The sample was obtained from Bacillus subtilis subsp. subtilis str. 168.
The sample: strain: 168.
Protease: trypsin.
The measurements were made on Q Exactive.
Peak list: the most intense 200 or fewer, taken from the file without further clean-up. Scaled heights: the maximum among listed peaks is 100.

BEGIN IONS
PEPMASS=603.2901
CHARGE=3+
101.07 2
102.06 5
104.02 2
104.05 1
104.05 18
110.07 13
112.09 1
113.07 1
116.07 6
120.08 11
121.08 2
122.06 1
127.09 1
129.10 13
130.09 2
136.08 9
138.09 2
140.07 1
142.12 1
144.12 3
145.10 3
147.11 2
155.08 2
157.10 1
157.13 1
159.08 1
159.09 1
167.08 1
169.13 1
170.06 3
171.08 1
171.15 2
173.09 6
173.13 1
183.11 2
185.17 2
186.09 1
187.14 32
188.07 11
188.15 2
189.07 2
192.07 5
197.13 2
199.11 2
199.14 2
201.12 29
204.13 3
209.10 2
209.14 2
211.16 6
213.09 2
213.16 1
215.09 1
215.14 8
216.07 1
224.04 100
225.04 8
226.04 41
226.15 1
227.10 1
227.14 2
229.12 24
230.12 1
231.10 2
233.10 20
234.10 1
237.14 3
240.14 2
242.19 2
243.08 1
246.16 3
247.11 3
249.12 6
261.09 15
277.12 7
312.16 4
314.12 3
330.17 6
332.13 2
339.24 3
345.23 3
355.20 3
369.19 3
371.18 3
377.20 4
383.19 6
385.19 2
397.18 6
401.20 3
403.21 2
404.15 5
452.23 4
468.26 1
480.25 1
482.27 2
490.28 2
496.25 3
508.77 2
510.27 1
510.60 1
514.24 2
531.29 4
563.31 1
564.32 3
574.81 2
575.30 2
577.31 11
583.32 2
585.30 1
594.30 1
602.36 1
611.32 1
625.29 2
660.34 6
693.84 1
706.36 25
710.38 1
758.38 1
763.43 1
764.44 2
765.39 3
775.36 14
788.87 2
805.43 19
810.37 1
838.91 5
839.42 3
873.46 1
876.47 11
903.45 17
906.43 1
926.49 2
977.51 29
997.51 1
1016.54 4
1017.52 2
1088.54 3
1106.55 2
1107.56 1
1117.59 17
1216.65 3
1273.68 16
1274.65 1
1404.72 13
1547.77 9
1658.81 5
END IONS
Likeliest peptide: MEE(+14.02)MGVTIKDEGEGLR, probability 90%
Theoretical neutral mass: 1806.8492 Da | Precursor error: -0.4 ppm | Matched intensity: 24% | Cleavages seen: 12 of 15 | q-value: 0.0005
Fragment matches:
233.10	a2
104.05	imm. M
903.45	y8
1117.59	y10
1273.68	y12
261.09	b2
775.36	y7
1404.72	y13
1547.77	y14
660.34	y6
1658.81	y15-18
404.15	b3
102.06	imm. E
838.91	y15^2
531.29	y5
452.23	y8^2
1016.54	y9
345.23	y3
314.12	int(E(+14.02)MG-18)
765.39	y14-18^2
1216.65	y11
332.13	int(E(+14.02)MG)
508.77	y9^2
243.08	b2-18
234.10	a2 isotope
112.09	imm. R-17